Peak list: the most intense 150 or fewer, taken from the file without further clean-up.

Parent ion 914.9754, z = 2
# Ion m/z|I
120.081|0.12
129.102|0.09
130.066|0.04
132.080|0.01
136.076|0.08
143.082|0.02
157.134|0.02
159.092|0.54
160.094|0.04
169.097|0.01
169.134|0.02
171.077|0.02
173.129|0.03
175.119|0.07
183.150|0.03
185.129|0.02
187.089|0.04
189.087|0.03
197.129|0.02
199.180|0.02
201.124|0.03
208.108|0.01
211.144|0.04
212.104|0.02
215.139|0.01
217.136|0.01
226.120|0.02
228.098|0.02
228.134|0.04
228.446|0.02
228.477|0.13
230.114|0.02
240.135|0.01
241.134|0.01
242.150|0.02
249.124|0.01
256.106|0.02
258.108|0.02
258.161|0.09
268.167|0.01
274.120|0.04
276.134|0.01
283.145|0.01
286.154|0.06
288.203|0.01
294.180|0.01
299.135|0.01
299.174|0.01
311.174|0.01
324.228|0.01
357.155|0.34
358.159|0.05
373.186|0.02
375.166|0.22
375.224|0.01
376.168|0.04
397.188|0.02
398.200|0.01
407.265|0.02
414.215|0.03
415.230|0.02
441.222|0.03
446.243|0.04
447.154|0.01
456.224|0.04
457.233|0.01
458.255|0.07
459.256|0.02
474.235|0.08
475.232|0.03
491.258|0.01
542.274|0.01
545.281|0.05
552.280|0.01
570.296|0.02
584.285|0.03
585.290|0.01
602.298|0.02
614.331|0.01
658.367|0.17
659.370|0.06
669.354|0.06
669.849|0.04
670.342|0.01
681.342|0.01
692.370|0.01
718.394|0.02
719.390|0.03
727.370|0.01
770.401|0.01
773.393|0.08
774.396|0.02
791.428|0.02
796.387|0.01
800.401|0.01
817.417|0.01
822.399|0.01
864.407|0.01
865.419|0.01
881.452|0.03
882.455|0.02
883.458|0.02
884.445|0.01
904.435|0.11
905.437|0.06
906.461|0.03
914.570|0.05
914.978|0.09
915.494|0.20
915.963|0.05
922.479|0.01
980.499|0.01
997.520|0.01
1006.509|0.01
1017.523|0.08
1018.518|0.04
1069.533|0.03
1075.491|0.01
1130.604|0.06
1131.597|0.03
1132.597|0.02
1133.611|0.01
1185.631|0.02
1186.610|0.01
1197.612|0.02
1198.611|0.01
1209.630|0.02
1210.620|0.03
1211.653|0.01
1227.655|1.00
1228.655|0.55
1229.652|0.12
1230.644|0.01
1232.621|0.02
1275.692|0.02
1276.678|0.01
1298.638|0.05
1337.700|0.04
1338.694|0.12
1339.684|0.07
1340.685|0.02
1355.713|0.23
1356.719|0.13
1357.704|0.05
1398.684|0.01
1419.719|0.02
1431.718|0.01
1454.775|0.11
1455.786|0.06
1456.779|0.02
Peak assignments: 175.119 y1, 458.255 y3, 545.281 y4, 658.367 y5, 773.393 y6, 904.435 y7, 1017.523 y8, 1130.604 y9, 1227.655 y10, 614.331 y10²⁺, 1355.713 y11, 1454.775 y12, 189.087 b2, 375.166 b3, 474.235 b4, 602.298 b5, 441.222 y3-NH3, 1210.620 y10-NH3, 1337.700 y11-H2O, 1338.694 y11-NH3, 669.354 y11-H2O²⁺, 171.077 b2-H2O, 357.155 b3-H2O, 456.224 b4-H2O, 584.285 b5-H2O, 446.243 a4, 906.461 prec-NH3²⁺, 914.978 prec²⁺, 173.129 int. LS-CO, 183.150 int. PL-CO, 201.124 int. LS, 211.144 int. PL, 226.120 int. QP, 228.134 int. VQ, 256.106 int. SW-H2O, 258.161 int. WV-CO, 274.120 int. SW, 286.154 int. WV, 324.228 int. PLL, 373.186 int. SWV, 414.215 int. WVQ, 570.296 int. PLLMD, 159.092 immonium W, 160.094 immonium W 13C, 358.159 b3-H2O 13C, 376.168 b3 13C, 459.256 y3 13C, 585.290 b5-H2O 13C, 659.370 y5 13C, 774.396 y6 13C, 905.437 y7 13C, 1018.518 y8 13C, 1131.597 y9 13C, 1132.597 y9 13C2, 1228.655 y10 13C, 1229.652 y10 13C2, 1356.719 y11 13C, 1455.786 y12 13C, 1456.779 y12 13C2
ID: TSWVQPLLMDLSPWR (99%)
Modified residues: none
Formula: C85H129N21O22S
Intensity explained: 72%
Bond coverage: 12 of 14
From protein: Vitamin K-dependent gamma-carboxylase (GGCX, P38435)
Residues: 499-513
Observed mass: 1827.936 Da

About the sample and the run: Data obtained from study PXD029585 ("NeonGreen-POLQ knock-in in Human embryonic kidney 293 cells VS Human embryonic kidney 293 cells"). The sample is from Homo sapiens. Sample details: strain: HEK-293T; material: nuclear extract; extract: mNeonGreen-Trap immunoprecipitation. The sample was digested using trypsin. Spectra were recorded on Orbitrap Exploris 480 using HCD fragmentation.